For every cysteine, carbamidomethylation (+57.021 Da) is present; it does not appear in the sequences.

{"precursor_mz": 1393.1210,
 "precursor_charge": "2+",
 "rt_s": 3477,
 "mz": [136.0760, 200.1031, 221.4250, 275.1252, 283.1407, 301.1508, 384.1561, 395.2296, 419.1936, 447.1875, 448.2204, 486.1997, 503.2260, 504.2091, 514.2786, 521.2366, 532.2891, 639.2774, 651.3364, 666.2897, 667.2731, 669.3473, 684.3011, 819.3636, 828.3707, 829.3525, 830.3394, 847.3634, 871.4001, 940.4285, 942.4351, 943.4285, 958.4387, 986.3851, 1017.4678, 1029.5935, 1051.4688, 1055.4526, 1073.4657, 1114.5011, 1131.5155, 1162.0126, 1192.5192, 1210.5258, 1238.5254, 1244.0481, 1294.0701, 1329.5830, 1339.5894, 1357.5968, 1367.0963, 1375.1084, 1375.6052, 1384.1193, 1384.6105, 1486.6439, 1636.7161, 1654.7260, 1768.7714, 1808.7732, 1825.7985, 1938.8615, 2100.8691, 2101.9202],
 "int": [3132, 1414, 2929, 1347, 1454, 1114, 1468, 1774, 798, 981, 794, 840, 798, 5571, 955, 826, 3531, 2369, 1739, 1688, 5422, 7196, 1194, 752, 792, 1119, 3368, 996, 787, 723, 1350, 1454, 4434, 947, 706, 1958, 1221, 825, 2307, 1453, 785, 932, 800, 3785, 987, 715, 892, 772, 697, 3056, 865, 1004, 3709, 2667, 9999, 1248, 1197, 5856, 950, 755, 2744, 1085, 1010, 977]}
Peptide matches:
* QATYGYYLGNPAEFHDSSDHHTFK, high
Modified residues: none | Formula: C126H169N33O40 | Backbone bonds with an ion: 17 of 23 | Taxon: Homo sapiens
Assignments:
1384.6105 p-NH3²⁺
669.3473 y5
1654.7260 y14
504.2091 b5-NH3
667.2731 b6-NH3
958.4387 y8
1210.5258 y10
532.2891 y4
830.3394 b7-NH3
136.0760 imm Y
1357.5968 y11
1825.7985 y16
1384.1193 p-H2O²⁺
1073.4657 y9
395.2296 y3
651.3364 y5-H2O
666.2897 b6-H2O
384.1561 internal YGY
283.1407 b3-H2O
943.4285 b8-NH3
200.1031 b2
942.4351 b8-H2O
275.1252 internal HH
1486.6439 y12
1051.4688 y18²⁺
1636.7161 y14-H2O
684.3011 b6
829.3525 b7-H2O
301.1508 b3
1938.8615 y17
847.3634 b7
447.1875 b4-NH3
514.2786 y4-H2O
1768.7714 y15
521.2366 b5
1055.4526 y9-H2O
1192.5192 y10-H2O
503.2260 b5-H2O
448.2204 internal YLGN
871.4001 y7
1131.5155 b10
1808.7732 y16-NH3
819.3636 a7
940.4285 y8-H2O
1017.4678 b9
1339.5894 y11-H2O

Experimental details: The sample is from Homo sapiens. Experimental condition: material: bladder tissue; method: LC-MS/MS, Q Exactive HF. Proteins were subjected to digestion with trypsin. The spectra were recorded with HCD fragmentation.